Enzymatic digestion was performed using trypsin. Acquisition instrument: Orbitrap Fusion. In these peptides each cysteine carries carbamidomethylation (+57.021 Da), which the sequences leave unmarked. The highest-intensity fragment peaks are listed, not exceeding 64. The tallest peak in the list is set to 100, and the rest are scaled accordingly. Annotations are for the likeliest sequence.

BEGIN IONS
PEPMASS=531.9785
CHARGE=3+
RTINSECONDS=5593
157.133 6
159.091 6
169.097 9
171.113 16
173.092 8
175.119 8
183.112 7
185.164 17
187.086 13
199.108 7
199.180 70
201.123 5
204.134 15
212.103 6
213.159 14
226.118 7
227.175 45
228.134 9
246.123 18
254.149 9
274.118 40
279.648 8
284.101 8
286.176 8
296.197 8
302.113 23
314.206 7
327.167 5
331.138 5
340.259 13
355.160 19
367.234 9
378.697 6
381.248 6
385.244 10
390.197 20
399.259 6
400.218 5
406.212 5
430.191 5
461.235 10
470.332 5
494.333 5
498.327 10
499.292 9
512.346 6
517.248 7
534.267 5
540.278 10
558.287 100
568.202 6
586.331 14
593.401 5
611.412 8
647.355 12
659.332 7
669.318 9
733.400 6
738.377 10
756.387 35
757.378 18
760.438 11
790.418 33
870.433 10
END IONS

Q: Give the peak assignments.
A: 204.134 (y2) | 390.197 (y4) | 461.235 (y5) | 558.287 (y6) | 279.648 (y6(2+)) | 659.332 (y7) | 756.387 (y8) | 378.697 (y8(2+)) | 870.433 (y9) | 227.175 (b2) | 340.259 (b3) | 611.412 (b6) | 187.086 (y4-NH3(2+)) | 540.278 (y6-H2O) | 738.377 (y8-H2O) | 593.401 (b6-H2O) | 199.180 (a2) | 169.097 (internal-PA) | 171.113 (internal-PT-CO) | 173.092 (internal-TA) | 183.112 (internal-VT-H2O) | 185.164 (internal-LV-CO) | 199.108 (internal-PT) | 201.123 (internal-VT) | 212.103 (internal-NP) | 213.159 (internal-LV) | 226.118 (internal-PAG) | 228.134 (internal-IN) | 286.176 (internal-TAI) | 296.197 (internal-LVT-H2O) | 314.206 (internal-LVT) | 327.167 (internal-TPAG) | 355.160 (internal-PAGE) | 385.244 (internal-LVTA) | 400.218 (internal-TAIN)

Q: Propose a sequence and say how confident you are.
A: LILVTAINPTPAGEGK, probability 99%
Likely also present: DWIIQQMK, 2+, precursor 531.28. Ions: 302.113 (b2) | 406.212 (y3) | 534.267 (y4) | 647.355 (y5) | 760.438 (y6)